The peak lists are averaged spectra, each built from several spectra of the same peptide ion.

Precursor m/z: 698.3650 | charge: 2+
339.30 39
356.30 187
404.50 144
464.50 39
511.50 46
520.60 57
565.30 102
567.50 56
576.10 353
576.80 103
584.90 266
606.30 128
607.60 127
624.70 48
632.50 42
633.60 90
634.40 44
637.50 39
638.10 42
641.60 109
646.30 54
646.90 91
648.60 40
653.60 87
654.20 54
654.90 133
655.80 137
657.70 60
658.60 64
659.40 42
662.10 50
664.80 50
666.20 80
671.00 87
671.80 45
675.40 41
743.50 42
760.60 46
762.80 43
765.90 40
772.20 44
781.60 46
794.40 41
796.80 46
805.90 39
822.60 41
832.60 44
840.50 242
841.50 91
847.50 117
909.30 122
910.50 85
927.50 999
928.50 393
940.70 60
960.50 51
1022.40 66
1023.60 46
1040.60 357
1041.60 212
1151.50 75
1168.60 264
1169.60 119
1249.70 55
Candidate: NIQISFSSDRTK
Posterior probability: 0.99
Alternatives: none
PTMs: none
Monoisotopic mass: 1394.7154 Da
Cleavages seen: 8 of 11
Protein match: Heat shock protein 70 homolog lhs1 (SPAC1F5.06, Q10061)
Protein's organism: Schizosaccharomyces pombe
Residues whose order the peaks leave open: F6-S7, S8-D9, R10-T11
Fragment assignments: 339.30 is b3-NH3 | 356.30 is b3 | 404.50 is y3 | 464.50 is y8++ | 576.10 is y10-H2O++ | 584.90 is y10++ | 606.30 is y5 | 641.60 is y11++ | 822.60 is y7-H2O | 840.50 is y7 | 841.50 is y7 M+1 | 927.50 is y8 | 928.50 is y8 M+1 | 1040.60 is y9 | 1041.60 is y9 M+1 | 1168.60 is y10 | 1169.60 is y10 M+1 | 1249.70 is b11

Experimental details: This one is from Schizosaccharomyces pombe. Fragmentation used: CID. Low-resolution MS/MS; allow 0.5 m/z on fragment masses.